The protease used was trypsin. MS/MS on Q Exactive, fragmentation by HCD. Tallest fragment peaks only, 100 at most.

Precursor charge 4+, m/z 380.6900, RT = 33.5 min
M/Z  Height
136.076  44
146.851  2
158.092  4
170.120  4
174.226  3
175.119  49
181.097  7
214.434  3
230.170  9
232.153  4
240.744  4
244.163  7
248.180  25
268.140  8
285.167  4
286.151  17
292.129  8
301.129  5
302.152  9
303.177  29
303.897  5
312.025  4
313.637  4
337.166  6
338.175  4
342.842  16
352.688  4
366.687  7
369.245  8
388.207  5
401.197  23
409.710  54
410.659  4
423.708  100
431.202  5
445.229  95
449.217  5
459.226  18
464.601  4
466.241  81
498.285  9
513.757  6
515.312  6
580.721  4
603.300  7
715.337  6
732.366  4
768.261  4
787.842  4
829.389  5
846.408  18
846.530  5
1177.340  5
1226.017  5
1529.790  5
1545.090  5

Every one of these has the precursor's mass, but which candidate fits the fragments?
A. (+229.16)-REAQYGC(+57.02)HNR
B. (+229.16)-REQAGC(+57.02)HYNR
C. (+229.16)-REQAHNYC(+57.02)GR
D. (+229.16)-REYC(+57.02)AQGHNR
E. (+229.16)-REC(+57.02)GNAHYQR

E

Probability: 0.99
Assignments: 175.119: y1 | 303.177: y2 | 466.241: y3 | 603.300: y4 | 302.152: y4 2+ | 515.312: b2 | 338.175: b3 2+ | 732.366: b4 | 366.687: b4 2+ | 846.408: b5 | 423.708: b5 2+ | 459.226: b6 2+ | 449.217: b9 3+ | 158.092: y1-NH3 | 285.167: y2-H2O | 286.151: y2-NH3 | 498.285: b2-NH3 | 715.337: b4-NH3 | 829.389: b5-NH3 | 292.129: int(YQ) | 301.129: int(HY) | 136.076: Imm-Y | 230.170: tag ion